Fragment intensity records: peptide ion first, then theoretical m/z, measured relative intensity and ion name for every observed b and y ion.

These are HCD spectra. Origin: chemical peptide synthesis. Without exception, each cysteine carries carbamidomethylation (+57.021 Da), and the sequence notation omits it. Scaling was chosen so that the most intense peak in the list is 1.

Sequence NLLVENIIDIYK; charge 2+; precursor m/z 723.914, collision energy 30
(147.113, 0.22) (y1)
(228.134, 0.99) (b2)
(310.176, 0.15) (y2)
(341.218, 0.97) (b3)
(538.287, 0.32) (y4)
(651.371, 0.41) (y5)
(764.455, 0.18) (y6)
(878.498, 0.28) (y7)
(1007.541, 0.83) (y8)
(1106.609, 1.00) (y9)
(1219.693, 0.74) (y10)

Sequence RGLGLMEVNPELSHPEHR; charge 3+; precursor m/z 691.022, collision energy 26
(175.119, 0.51) (y1)
(312.178, 0.51) (y2)
(338.170, 0.10) (y5 2+)
(379.205, 0.11) (b7 2+)
(428.739, 0.07) (b8 2+)
(438.228, 0.11) (y7 2+)
(538.273, 0.99) (y4)
(551.275, 1.00) (y9 2+)
(598.808, 0.25) (b11 2+)
(608.297, 0.10) (y10 2+)
(655.350, 0.08) (b12 2+)
(675.332, 0.28) (y5)
(757.403, 0.46) (b7)
(762.364, 0.49) (y6)
(767.396, 0.30) (b14 2+)
(856.471, 0.35) (b8)
(872.925, 0.24) (y15 2+)
(875.448, 0.39) (y7)
(880.443, 0.50) (b16 2+)
(948.973, 0.27) (b17 2+)
(970.514, 0.95) (b9)
(1004.491, 0.09) (y8)
(1101.544, 0.41) (y9)
(1396.725, 0.08) (b13)

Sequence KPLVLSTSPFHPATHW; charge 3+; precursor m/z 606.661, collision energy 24
(205.097, 0.68) (y1)
(226.155, 0.12) (b2)
(306.150, 0.05) (y5 2+)
(339.239, 0.05) (b3)
(342.156, 0.11) (y2)
(374.680, 0.21) (y6 2+)
(438.307, 0.16) (b4)
(496.741, 0.22) (y8 2+)
(551.392, 0.08) (b5)
(604.345, 0.76) (b11 2+)
(611.294, 1.00) (y5)
(634.296, 0.22) (y11 2+)
(690.838, 0.32) (y12 2+)
(738.914, 0.16) (b14 2+)
(740.373, 0.46) (y13 2+)
(796.915, 0.20) (y14 2+)
(807.444, 0.58) (b15 2+)
(826.503, 0.11) (b8)
(845.441, 0.54) (y15 2+)
(1070.625, 0.14) (b10)

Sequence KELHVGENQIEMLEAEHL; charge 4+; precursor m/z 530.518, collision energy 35
(132.102, 0.40) (y1)
(258.145, 0.04) (b2)
(269.161, 0.65) (y2)
(371.229, 0.08) (b3)
(397.214, 0.07) (b7 2+)
(398.203, 0.12) (y3)
(454.235, 0.38) (b8 2+)
(469.241, 0.23) (y4)
(470.234, 0.09) (b12 3+)
(508.288, 0.11) (b4)
(518.265, 1.00) (b9 2+)
(574.807, 0.20) (b10 2+)
(598.283, 0.36) (y5)
(607.356, 0.14) (b5)
(639.328, 0.34) (b11 2+)
(704.848, 0.06) (b12 2+)
(711.367, 0.27) (y6)
(793.420, 0.10) (b7)
(842.408, 0.25) (y7)
(907.463, 0.13) (b8)
(971.450, 0.09) (y8)
(1035.522, 0.09) (b9)

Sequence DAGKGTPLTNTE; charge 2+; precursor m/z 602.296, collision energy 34
(148.060, 0.50) (y1)
(187.071, 0.22) (b2)
(244.093, 0.04) (b3)
(249.108, 1.00) (y2)
(314.158, 0.20) (b7 2+)
(363.151, 0.09) (y3)
(370.701, 0.03) (b8 2+)
(372.188, 0.09) (b4)
(421.224, 0.08) (b9 2+)
(429.209, 0.08) (b5)
(464.199, 0.07) (y4)
(478.246, 0.02) (b10 2+)
(509.264, 0.04) (y10 2+)
(528.770, 0.09) (b11 2+)
(530.257, 0.64) (b6)
(577.283, 0.01) (y5)
(627.310, 0.04) (b7)
(674.336, 0.18) (y6)
(740.394, 0.25) (b8)
(775.383, 0.01) (y7)
(841.441, 0.15) (b9)
(955.484, 0.09) (b10)
(960.500, 0.02) (y9)
(1017.521, 0.03) (y10)
(1056.532, 0.01) (b11)

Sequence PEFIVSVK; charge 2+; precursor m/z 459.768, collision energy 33
(147.113, 0.51) (y1)
(227.103, 0.99) (b2)
(246.181, 0.20) (y2)
(333.213, 0.59) (y3)
(346.721, 0.01) (y6 2+)
(374.171, 0.46) (b3)
(432.282, 0.48) (y4)
(487.255, 0.21) (b4)
(545.366, 0.30) (y5)
(586.324, 0.08) (b5)
(673.356, 0.07) (b6)
(692.434, 1.00) (y6)
(772.424, 0.01) (b7)
(821.477, 0.70) (y7)

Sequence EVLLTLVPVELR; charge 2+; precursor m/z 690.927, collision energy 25
(175.119, 0.01) (y1)
(229.118, 0.31) (b2)
(288.203, 0.04) (y2)
(342.202, 0.46) (b3)
(356.721, 0.01) (y6 2+)
(413.263, 0.01) (y7 2+)
(417.246, 0.01) (y3)
(455.286, 0.14) (b4)
(463.787, 0.01) (y8 2+)
(516.314, 0.01) (y4)
(556.334, 0.13) (b5)
(576.871, 0.02) (y10 2+)
(613.367, 1.00) (y5)
(626.405, 0.01) (y11 2+)
(669.418, 0.11) (b6)
(712.435, 0.53) (y6)
(768.487, 0.07) (b7)
(825.519, 0.37) (y7)
(865.539, 0.01) (b8)
(926.567, 0.63) (y8)
(1039.651, 0.22) (y9)
(1152.735, 0.08) (y10)

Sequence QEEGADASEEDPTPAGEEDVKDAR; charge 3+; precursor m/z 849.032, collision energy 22
(175.119, 0.05) (y1)
(246.156, 0.36) (y2)
(258.108, 0.22) (b2)
(361.183, 0.03) (y3)
(387.151, 0.13) (b3)
(489.278, 0.05) (y4)
(509.744, 0.12) (y9 2+)
(515.210, 0.04) (b5)
(593.789, 0.81) (y11 2+)
(630.237, 0.05) (b6)
(692.839, 1.00) (y13 2+)
(750.352, 0.24) (y14 2+)
(814.874, 0.30) (y15 2+)
(879.395, 0.31) (y16 2+)
(922.911, 0.82) (y17 2+)
(958.429, 0.51) (y18 2+)
(1015.943, 0.51) (y19 2+)
(1018.480, 0.06) (y9)
(1051.461, 0.10) (y20 2+)
(1079.972, 0.32) (y21 2+)
(1144.494, 0.32) (y22 2+)
(1150.470, 0.07) (b22 2+)
(1161.418, 0.11) (b11)
(1186.570, 0.21) (y11)
(1359.518, 0.05) (b13)
(1384.670, 0.09) (y13)

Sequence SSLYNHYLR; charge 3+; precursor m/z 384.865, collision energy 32
(175.071, 0.32) (b2)
(175.119, 0.60) (y1)
(288.203, 0.37) (y2)
(294.666, 0.69) (y4 2+)
(351.688, 0.38) (y5 2+)
(433.219, 0.40) (y6 2+)
(451.266, 1.00) (y3)
(489.761, 0.13) (y7 2+)
(533.277, 0.02) (y8 2+)
(588.325, 0.95) (y4)
(702.368, 0.98) (y5)
(865.432, 0.60) (y6)

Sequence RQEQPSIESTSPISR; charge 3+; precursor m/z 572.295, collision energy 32
(175.119, 0.11) (y1)
(236.648, 0.13) (y4 2+)
(262.151, 0.04) (y2)
(271.638, 0.11) (b4 2+)
(280.164, 0.08) (y5 2+)
(285.167, 0.04) (b2)
(320.164, 0.02) (b5 2+)
(363.680, 0.19) (b6 2+)
(375.235, 0.06) (y3)
(414.210, 0.17) (b3)
(420.222, 0.03) (b7 2+)
(472.288, 0.67) (y4)
(484.743, 0.08) (b8 2+)
(528.259, 0.03) (b9 2+)
(542.268, 1.00) (b4)
(559.320, 0.52) (y5)
(660.367, 0.35) (y6)
(726.353, 0.67) (b6)
(727.368, 0.12) (b13 2+)
(747.400, 0.89) (y7)
(839.437, 0.35) (b7)
(876.442, 0.78) (y8)
(968.480, 0.21) (b8)
(989.526, 0.22) (y9)
(1055.512, 0.03) (b9)
(1076.558, 0.07) (y10)

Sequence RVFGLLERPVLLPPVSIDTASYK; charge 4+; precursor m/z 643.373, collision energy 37
(147.113, 0.12) (y1)
(199.108, 0.03) (y3 2+)
(310.176, 0.05) (y2)
(397.208, 0.06) (y3)
(468.245, 0.04) (y4)
(486.293, 0.03) (b8 2+)
(540.782, 0.05) (y10 2+)
(569.293, 0.09) (y5)
(584.353, 0.11) (b10 2+)
(589.309, 0.13) (y11 2+)
(640.896, 0.54) (b11 2+)
(684.320, 0.14) (y6)
(697.438, 1.00) (b12 2+)
(794.490, 0.02) (b14 2+)
(797.404, 0.05) (y7)
(844.025, 0.03) (b15 2+)
(884.436, 0.22) (y8)
(983.504, 0.05) (y9)
(1080.557, 0.08) (y10)
(1177.610, 0.03) (y11)